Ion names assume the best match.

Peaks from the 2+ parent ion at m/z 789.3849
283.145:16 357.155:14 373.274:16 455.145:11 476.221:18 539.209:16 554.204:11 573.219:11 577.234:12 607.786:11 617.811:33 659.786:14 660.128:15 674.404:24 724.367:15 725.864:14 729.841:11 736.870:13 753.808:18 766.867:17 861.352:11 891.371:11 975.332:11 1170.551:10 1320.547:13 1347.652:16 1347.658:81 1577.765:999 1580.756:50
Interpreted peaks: {"373.274": "y3 +ILK", "674.404": "y6 +SDV", "1347.652": "y12", "659.786": "b12++", "1577.765": "parent"}
Proposed peptides: {"MVNSGYDHSDVILK": 0.90}
Modified residues: none | Elemental formula: C68H108N18O23S | Theoretical neutral mass: 1576.7555 Da | Error: -0.2 ppm | Backbone bonds with an ion: 4 of 13 | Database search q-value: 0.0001 | Precursor neutral mass: 1576.755 Da | Order taken from the database: M1-V2, N3-H8, S9-V11, L13-K14

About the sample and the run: organism=Flavobacterium johnsoniae. Sample details: medium: CYE medium. Peptides were produced with trypsin as the protease. The peptides were measured on timsTOF Pro.